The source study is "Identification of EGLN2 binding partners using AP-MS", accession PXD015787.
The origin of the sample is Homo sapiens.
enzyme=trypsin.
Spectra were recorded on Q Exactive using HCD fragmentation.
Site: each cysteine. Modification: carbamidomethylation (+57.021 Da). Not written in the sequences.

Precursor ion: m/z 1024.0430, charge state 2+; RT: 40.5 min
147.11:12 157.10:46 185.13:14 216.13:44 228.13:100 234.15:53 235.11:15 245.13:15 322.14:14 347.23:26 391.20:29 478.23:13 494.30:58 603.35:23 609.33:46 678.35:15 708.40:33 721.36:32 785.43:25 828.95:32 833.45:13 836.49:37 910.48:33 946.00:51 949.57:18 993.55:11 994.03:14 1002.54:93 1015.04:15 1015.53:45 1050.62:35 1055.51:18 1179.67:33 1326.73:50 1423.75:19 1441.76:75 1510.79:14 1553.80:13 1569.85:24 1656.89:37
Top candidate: [+43.0058]-IAYSKDFETLKVDFLSK
Reliability: 90%
Modified residues: carbamylation on the N-terminus; Elemental formula: C95H147N21O29; Intensity explained: 82%; Backbone bonds with an ion: 16 of 16; Taxon: Schistosoma japonicum; Precursor neutral mass: 2046.071 Da; Order not fixed by the main ion series: none
Fragment annotation: y1 = 147.11; b1 = 157.10; y2-H2O = 216.13; b2 = 228.13; y2 = 234.15; internal-AY = 235.11; internal-AYS = 322.14; y3 = 347.23; b3 = 391.20; b4 = 478.23; y4 = 494.30; y5 = 609.33; y6 = 708.40; b6 = 721.36; y13++ = 785.43; y14++ = 828.95; y7 = 836.49; y15++ = 910.48; y16++ = 946.00; y8 = 949.57; precursor-H2O++ = 1015.04; precursor-NH3++ = 1015.53; y9 = 1050.62; y10 = 1179.67; y11 = 1326.73; y12-H2O = 1423.75; y12 = 1441.76; b13 = 1553.80; y13 = 1569.85; y14 = 1656.89